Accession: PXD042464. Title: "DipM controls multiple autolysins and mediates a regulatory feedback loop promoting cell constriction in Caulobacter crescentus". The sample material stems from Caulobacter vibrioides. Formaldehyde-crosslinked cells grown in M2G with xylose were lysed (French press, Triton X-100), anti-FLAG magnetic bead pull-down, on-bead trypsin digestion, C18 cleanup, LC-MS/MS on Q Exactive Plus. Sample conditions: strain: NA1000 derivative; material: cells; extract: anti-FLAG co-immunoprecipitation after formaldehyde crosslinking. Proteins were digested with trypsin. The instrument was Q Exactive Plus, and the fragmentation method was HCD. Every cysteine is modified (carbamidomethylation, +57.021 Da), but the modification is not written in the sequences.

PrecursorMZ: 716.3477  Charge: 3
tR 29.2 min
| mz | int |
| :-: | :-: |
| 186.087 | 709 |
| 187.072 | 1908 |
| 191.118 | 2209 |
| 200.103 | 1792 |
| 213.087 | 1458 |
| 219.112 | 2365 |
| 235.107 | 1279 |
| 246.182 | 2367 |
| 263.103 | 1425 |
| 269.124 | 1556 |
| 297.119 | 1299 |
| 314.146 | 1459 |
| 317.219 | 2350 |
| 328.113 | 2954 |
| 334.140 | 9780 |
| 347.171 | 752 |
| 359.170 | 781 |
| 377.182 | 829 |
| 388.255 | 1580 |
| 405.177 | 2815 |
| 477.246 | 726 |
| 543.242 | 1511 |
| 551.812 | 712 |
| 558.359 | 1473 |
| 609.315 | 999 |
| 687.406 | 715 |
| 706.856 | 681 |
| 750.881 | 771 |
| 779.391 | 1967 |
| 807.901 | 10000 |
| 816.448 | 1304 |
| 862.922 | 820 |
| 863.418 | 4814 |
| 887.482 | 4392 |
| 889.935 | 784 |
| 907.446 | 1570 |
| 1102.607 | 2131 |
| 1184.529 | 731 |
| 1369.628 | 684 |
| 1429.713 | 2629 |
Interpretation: ADFAQGGAPDDSKAEEGLAAVK
Confidence in the match: 99%
Modified residues: none; Molecular formula: C91H143N25O35; Intensity explained: 92%; Cleavages seen: 16 of 21
Fragment annotation: 186.087: int(QG), 187.072: b2, 191.118: int(FA-CO), 200.103: int(AQ), 213.087: int(PD), 219.112: int(FA), 235.107: int(DF-CO), 246.182: y2, 263.103: int(DF), 314.146: int(AQGG), 317.219: y3, 328.113: int(PDD), 334.140: b3, 347.171: int(FAQ), 377.182: a4, 388.255: y4, 405.177: b4, 543.242: int(PDDSK), 551.812: y11^2, 558.359: y6, 609.315: y12^2, 687.406: y7, 706.856: y14-NH3^2, 750.881: y15^2, 779.391: y16^2, 807.901: y17^2, 816.448: y8, 862.922: y18-H2O^2, 863.418: y18-NH3^2, 887.482: y9, 907.446: y19^2, 1102.607: y11, 1429.713: y14